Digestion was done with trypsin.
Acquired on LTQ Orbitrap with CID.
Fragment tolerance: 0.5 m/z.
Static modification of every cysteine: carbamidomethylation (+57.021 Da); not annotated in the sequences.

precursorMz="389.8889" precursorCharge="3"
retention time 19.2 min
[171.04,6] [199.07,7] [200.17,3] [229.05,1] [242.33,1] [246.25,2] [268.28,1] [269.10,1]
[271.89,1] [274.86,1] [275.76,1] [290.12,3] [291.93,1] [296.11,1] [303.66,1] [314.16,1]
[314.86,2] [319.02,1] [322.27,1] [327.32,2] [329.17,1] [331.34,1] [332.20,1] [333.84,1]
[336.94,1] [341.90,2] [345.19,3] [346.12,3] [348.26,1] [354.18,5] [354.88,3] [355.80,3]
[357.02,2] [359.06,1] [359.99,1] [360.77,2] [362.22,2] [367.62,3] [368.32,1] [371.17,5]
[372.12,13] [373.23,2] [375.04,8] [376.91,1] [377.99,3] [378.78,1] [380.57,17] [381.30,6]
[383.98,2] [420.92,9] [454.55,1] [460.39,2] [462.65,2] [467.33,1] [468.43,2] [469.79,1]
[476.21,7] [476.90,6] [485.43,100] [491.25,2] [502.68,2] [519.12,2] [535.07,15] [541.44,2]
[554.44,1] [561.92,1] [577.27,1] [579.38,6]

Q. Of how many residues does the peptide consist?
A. 10 residues.

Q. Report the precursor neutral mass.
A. Applying (m/z − 1.00728) × 3 yields 1166.645 Da.

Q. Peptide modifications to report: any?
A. No, none to report.

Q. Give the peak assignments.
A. [(371.17, "y6²⁺"), (420.92, "y7²⁺ +V"), (485.43, "y8²⁺ +E"), (535.07, "y9²⁺ +V"), (199.07, "b2 +VV")]

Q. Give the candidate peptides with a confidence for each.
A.
- VVEVLSHQTR | confident, 98%